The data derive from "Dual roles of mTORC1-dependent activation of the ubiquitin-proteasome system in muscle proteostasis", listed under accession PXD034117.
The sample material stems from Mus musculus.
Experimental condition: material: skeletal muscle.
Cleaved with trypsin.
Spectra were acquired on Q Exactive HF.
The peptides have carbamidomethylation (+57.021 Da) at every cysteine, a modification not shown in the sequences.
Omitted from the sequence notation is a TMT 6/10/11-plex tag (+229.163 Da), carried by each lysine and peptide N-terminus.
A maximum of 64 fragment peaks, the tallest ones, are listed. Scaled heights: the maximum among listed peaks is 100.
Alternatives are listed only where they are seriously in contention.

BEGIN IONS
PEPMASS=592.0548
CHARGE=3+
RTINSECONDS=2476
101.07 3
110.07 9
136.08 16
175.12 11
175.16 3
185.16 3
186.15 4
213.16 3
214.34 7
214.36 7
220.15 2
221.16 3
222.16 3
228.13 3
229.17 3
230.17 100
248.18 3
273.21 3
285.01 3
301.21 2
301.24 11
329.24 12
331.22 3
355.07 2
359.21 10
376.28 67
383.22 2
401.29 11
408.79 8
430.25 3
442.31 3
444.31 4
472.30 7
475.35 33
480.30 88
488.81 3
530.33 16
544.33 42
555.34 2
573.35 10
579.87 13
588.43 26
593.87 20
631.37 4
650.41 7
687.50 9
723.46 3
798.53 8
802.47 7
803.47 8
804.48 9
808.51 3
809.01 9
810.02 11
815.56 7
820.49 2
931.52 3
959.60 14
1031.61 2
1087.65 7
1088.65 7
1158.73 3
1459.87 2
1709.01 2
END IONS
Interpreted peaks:
* 376.28 = y1
* 475.35 = y2
* 588.43 = y3
* 687.50 = y4
* 815.56 = y5
* 1088.65 = y8
* 723.46 = y9(2+)
* 329.24 = b1
* 959.60 = b5
* 480.30 = b5(2+)
* 1087.65 = b6
* 544.33 = b6(2+)
* 593.87 = b7(2+)
* 650.41 = b8(2+)
* 798.53 = y5-NH3
* 301.24 = a1
* 185.16 = int(VL-CO)
* 213.16 = int(VL)
* 228.13 = int(QV)
* 631.37 = int(KGTD)
* 101.07 = Q immonium
* 230.17 = tag ion
Likeliest peptide: VKGTDQVLVK [high, 99%]
Modified residues: only the fixed ones
Molecular formula: C72[13C]12H147N16[15N]3O21
Share of listed intensity explained: 67%
Bonds covered: 7 of 9
Neutral mass: 1773.143 Da